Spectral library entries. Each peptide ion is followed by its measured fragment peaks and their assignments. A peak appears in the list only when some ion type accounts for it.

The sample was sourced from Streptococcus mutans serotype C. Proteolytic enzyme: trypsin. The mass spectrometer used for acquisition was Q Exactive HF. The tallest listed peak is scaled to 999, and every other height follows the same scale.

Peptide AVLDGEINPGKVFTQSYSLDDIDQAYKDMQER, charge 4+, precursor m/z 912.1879
(283.175; 794) int(PGK)
(284.196; 236) b3
(286.140; 226) int(LDG)
(300.155; 84) int(GEI)
(302.097; 546) int(DGE)
(304.161; 96) y2
(328.185; 80) int(VLD)
(338.135; 89) int(SYS)
(344.145; 99) int(LDD)
(382.246; 349) int(PGKV)
(397.221; 94) int(NPGK)
(399.223; 93) b4
(415.180; 653) int(LDGE)
(431.176; 253) int(SLDD)
(432.221; 106) y3
(472.204; 97) int(DIDQ)
(529.311; 272) int(PGKVF)
(563.259; 860) y4
(567.273; 105) b6-H2O
(576.265; 191) y9-NH3++
(584.770; 153) y9++
(585.283; 556) b6
(642.293; 308) y10++
(678.284; 778) y5
(698.360; 90) b7
(698.824; 309) y11++
(756.342; 276) y12++
(795.385; 80) b8-NH3
(806.380; 763) y6
(812.407; 208) b8
(813.849; 277) y13++
(870.392; 262) y14++
(894.428; 93) y31++++
(910.449; 85) b17++
(913.917; 585) y15++
(945.449; 408) y24+++
(969.443; 999) y7
(983.465; 89) y25+++
(995.444; 450) y16++
(1038.963; 696) y17++
(1040.478; 844) y8
(1094.478; 374) y18-NH3++
(1102.990; 170) y18++
(1121.519; 80) y29+++
(1151.498; 262) y9-NH3
(1153.521; 436) y19++
(1159.214; 85) y30+++
(1168.542; 685) y9
(1193.638; 320) b12
(1218.542; 146) y20-NH3++
(1227.049; 458) y20++
(1276.572; 254) y21++
(1283.567; 977) y10
(1396.637; 331) y11
(1417.660; 351) y24++
(1511.658; 316) y12
(1626.710; 436) y13
(1739.763; 181) y14
(1826.799; 278) y15
P(correct): 0.99

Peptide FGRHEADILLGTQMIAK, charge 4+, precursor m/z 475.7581
(141.065; 97) int(GT-H2O)
(147.112; 348) y1
(159.076; 35) int(GT)
(199.180; 64) int(IL-CO)
(201.123; 537) y2-NH3
(217.136; 67) int(MI-CO)
(218.150; 237) y2
(227.175; 29) int(IL)
(229.118; 84) int(DI)
(245.132; 29) int(MI)
(269.124; 95) int(GTQ-H2O)
(287.135; 40) int(GTQ)
(300.154; 95) int(ADI)
(314.152; 42) b5++
(331.234; 141) y3
(349.670; 123) b6++
(361.199; 30) b3
(365.699; 28) y7-H2O++
(398.181; 39) b7-H2O++
(407.185; 999) b7++
(462.272; 133) y4
(463.727; 500) b8++
(498.253; 75) b4
(520.268; 174) b9++
(573.305; 115) y5-NH3
(576.810; 33) b10++
(590.334; 80) y5
(605.327; 28) b11++
(691.373; 40) y6
(730.385; 275) y7-H2O
(748.400; 167) y7
(813.363; 602) b7
(843.473; 34) y8-H2O
(926.447; 325) b8
(1039.519; 87) b9
P(correct): 0.99